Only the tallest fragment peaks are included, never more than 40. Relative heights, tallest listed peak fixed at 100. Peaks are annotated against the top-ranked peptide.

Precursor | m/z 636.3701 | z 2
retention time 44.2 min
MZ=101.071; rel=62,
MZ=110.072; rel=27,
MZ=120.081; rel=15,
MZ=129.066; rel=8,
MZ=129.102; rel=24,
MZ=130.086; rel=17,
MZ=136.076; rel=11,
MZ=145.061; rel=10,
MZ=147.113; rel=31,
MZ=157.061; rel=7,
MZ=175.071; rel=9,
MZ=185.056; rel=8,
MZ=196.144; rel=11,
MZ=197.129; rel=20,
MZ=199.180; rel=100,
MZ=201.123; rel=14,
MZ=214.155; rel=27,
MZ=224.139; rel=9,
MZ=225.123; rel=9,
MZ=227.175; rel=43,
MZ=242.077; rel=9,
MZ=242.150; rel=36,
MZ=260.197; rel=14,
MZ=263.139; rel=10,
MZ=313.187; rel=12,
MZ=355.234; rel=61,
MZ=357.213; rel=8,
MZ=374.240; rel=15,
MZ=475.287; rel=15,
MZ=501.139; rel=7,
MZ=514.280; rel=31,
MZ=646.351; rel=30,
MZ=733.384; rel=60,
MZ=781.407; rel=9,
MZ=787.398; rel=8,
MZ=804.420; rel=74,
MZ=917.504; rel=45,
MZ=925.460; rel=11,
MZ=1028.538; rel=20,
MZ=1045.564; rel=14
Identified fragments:
ion	m/z
imm Q	101.071
y1-H2O	129.102
y1-NH3	130.086
int. SG	145.061
y1	147.113
a2	199.180
int. IQ-CO	214.155
b2	227.175
int. IQ	242.150
y2	260.197
int. QLA	313.187
b3	355.234
y3-NH3	357.213
y3	374.240
y4	475.287
y10-H2O++	514.280
y6	646.351
y7	733.384
y8-NH3	787.398
y8	804.420
y9	917.504
y10-NH3	1028.538
y10	1045.564
Proposed peptide: LIQLASGNTNLK, probability 0.99
Modifications: none | Backbone bonds with an ion: 9 of 11 | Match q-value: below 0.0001 | Observed mass: 1270.726 Da | Residues the ladder does not order: G7-N8

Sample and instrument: The sample was taken from Drosophila melanogaster. Enzymatic digestion was performed using trypsin. The instrument in this experiment was Q Exactive; ions were fragmented by HCD.